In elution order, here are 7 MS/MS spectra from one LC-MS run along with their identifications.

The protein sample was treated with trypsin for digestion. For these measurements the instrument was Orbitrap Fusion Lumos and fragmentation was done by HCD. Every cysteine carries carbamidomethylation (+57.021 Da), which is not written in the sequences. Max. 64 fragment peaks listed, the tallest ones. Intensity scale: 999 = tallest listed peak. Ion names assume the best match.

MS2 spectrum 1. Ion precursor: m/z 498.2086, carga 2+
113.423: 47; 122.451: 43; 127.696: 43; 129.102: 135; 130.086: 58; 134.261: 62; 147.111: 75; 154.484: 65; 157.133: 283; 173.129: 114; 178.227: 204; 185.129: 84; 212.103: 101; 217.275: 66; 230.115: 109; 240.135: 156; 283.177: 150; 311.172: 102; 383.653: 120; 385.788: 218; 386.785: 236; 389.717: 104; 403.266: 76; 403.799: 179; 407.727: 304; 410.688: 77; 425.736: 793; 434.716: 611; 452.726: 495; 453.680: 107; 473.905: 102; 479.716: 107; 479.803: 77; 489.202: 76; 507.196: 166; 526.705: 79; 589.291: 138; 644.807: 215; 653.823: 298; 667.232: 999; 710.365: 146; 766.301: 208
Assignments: b3-H2O = 212.103; b3 = 230.115; b4-H2O = 311.172; y6++ = 383.653; y8-H2O++ = 453.680; p-H2O++ = 489.202; y4 = 507.196; y5 = 667.232; y6 = 766.301
Sequences that fit:
1) AGTVCDCGR - strong

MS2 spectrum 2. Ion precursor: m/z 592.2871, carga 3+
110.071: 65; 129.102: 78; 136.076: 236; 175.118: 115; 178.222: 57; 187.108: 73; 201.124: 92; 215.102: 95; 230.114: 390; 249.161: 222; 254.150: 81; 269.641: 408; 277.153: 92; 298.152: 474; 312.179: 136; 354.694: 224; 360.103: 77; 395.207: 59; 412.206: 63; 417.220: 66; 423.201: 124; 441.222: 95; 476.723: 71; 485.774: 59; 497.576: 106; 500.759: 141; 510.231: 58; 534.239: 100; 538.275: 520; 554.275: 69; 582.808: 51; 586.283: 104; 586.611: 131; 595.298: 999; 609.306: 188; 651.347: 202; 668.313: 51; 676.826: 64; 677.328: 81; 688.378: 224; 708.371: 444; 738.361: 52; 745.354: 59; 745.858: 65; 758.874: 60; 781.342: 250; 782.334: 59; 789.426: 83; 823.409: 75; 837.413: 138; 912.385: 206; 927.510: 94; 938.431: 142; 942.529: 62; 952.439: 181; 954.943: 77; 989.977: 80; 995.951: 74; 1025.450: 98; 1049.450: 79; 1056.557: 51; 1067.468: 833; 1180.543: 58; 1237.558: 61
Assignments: imm. H = 110.071; y1 = 175.118; SV internal = 187.108; y4++ = 269.641; y5++ = 298.152; y2 = 312.179; EDD internal = 360.103; a4 = 395.207; y7++ = 412.206; b4 = 423.201; y3 = 441.222; b9++ = 476.723; b5 = 510.231; b10++ = 534.239; y4 = 538.275; p-H2O+++ = 586.283; p-NH3+++ = 586.611; y5 = 595.298; b6 = 609.306; y12-NH3++ = 668.313; y12++ = 676.826; y12++ M+1 = 677.328; b7 = 708.371; y13++ = 745.354; y13++ M+1 = 745.858; y7 = 823.409; b8 = 837.413; y8 = 938.431; b9 = 952.439; b10-H2O = 1049.450; b10 = 1067.468; b11 = 1180.543; b12 = 1237.558
Sequences that fit:
1) DGLHSVVEDDLGPEHR - very strong

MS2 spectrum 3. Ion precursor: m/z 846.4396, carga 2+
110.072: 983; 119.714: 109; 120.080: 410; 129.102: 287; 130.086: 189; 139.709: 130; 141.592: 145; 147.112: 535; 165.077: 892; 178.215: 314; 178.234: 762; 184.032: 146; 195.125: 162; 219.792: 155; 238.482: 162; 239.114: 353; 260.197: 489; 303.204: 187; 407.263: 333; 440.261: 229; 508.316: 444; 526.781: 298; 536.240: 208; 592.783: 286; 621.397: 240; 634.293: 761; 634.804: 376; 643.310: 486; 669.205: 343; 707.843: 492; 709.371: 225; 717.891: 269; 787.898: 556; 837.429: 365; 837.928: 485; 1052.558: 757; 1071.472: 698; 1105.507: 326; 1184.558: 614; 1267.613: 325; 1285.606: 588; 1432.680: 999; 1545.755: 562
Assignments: imm. F = 120.080; y1-H2O = 129.102; y1-NH3 = 130.086; y1 = 147.112; y2 = 260.197; y3 = 407.263; y4 = 508.316; b11++ = 536.240; b12++ = 592.783; y5 = 621.397; b13-H2O++ = 634.293; b13++ = 643.310; b14-H2O++ = 707.843; y13-NH3++ = 709.371; y13++ = 717.891; p-H2O++ = 837.429; p-NH3++ = 837.928; b11 = 1071.472; b12 = 1184.558; b13 = 1285.606; b14 = 1432.680; b15 = 1545.755
Sequences that fit:
1) AGEAAAERDAEITFIK - strong

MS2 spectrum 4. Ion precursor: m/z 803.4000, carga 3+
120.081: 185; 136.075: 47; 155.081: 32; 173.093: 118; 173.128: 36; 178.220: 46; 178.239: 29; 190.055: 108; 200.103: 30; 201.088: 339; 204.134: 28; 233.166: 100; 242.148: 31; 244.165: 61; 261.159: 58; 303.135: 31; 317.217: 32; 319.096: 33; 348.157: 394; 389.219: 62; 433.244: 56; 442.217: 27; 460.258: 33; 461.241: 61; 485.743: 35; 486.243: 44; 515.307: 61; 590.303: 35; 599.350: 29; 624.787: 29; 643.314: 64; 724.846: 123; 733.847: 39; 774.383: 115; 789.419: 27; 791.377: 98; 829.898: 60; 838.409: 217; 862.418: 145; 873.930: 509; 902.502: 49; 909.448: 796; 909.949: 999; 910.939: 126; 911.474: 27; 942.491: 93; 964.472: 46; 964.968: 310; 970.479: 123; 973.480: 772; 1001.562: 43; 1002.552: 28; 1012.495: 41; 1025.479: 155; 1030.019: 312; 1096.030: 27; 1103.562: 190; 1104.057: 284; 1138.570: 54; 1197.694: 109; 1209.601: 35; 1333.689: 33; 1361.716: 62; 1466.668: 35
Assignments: imm. Y = 136.075; a2 = 173.128; y2 = 204.134; y3 = 317.217; y13-H2O++ = 724.846; y13++ = 733.847; y7 = 791.377; y8 = 862.418; b9 = 942.491; y9 = 1025.479; y20-NH3++ = 1096.030; y10 = 1138.570; y11 = 1209.601; y13 = 1466.668
Sequences that fit:
1) TVTLQGNLDPCALYASEEEIGK - strong
Likely interfering peptide: AEFLQAAQVTVYDYYEPSRR (3+), giving b2 = 201.088; b3 = 348.157; b4 = 461.241; y4 = 515.307; y7 = 970.479

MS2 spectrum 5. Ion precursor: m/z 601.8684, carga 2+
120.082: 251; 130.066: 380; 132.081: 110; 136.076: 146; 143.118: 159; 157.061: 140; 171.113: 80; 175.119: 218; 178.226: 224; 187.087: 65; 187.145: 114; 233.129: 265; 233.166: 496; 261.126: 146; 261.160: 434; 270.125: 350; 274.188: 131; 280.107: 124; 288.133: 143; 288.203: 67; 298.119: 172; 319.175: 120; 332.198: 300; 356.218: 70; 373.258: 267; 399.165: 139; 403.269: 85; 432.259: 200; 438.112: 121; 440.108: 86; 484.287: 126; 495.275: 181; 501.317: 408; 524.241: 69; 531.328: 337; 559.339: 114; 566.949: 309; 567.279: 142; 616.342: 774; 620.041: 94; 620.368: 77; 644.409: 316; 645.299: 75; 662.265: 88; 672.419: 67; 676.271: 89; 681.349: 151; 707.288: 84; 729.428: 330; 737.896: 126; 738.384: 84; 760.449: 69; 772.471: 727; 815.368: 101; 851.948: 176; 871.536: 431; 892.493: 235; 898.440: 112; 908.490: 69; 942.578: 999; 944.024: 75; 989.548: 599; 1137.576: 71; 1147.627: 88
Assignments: imm. F = 120.082; y1 = 175.119; a2 = 233.166; b2 = 261.160; y3 = 319.175; b3 = 332.198; y4 = 432.259; y5 = 531.328; y6 = 644.409; b6 = 672.419; y7 = 772.471; y8 = 871.536; y9 = 942.578
Sequences that fit:
1) FLAVQLVISGR - very strong

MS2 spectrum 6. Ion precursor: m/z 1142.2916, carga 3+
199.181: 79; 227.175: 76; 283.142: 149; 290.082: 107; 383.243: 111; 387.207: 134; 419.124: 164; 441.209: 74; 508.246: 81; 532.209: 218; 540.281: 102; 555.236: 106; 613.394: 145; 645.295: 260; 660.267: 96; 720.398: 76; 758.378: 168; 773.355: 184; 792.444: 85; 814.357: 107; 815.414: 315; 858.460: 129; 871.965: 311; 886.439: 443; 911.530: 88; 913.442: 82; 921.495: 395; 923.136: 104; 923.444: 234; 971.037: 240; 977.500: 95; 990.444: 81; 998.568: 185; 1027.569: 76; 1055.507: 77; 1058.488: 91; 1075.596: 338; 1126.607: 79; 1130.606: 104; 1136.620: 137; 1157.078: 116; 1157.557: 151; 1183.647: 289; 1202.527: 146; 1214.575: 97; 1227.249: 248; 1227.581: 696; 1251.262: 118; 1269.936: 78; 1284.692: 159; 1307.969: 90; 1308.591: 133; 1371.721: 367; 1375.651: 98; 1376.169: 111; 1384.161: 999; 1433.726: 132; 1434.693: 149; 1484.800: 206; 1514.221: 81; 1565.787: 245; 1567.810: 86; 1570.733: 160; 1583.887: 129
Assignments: a2 = 283.142; y3 = 383.243; y16++ = 792.444; b14++ = 815.414; b15++ = 871.965; y9 = 911.530; b16++ = 921.495; b17++ = 971.037; y10 = 998.568; b18++ = 1027.569; b9 = 1075.596; y11 = 1126.607; p-NH3+++ = 1136.620; y12 = 1183.647; y13 = 1284.692; y14 = 1371.721; y15 = 1484.800; y16 = 1583.887
Sequences that fit:
1) YFLGRPIEVPLNDDLVVLSTGQSSGLATVHVK - strong

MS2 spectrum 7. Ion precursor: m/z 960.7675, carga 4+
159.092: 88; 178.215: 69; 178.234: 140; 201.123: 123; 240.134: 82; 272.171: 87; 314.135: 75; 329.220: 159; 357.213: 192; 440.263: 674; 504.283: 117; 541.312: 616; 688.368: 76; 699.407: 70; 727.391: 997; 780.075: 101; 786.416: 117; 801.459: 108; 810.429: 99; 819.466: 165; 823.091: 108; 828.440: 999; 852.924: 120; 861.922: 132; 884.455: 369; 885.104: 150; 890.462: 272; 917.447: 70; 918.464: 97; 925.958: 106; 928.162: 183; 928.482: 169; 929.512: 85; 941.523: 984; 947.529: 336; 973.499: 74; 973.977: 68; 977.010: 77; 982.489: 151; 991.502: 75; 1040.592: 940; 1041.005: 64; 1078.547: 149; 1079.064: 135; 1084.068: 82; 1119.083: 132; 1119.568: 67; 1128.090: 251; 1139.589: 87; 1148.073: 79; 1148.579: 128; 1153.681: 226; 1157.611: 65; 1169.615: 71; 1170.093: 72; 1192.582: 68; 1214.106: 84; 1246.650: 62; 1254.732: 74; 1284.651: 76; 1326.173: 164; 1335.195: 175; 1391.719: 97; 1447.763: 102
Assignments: imm. W = 159.092; b2 = 201.123; b3-H2O = 240.134; y2 = 272.171; a4 = 329.220; b4 = 357.213; y4 = 440.263; b5 = 504.283; y5 = 541.312; b7-H2O = 688.368; y6 = 727.391; b8-H2O = 801.459; y7-H2O = 810.429; b8 = 819.466; y7 = 828.440; b9-H2O = 929.512; y8 = 941.523; b9 = 947.529; y9 = 1040.592; b20++ = 1078.547; b21-H2O++ = 1119.083; b21-NH3++ = 1119.568; b21++ = 1128.090; y10 = 1153.681; b22-H2O++ = 1169.615; b22-NH3++ = 1170.093; y11 = 1254.732; b24-H2O++ = 1284.651; b25-H2O++ = 1335.195; b26-H2O++ = 1391.719
Sequences that fit:
1) VTGVFTTLQPLGSIPHYNTEVTETTIVITWTPAPR - strong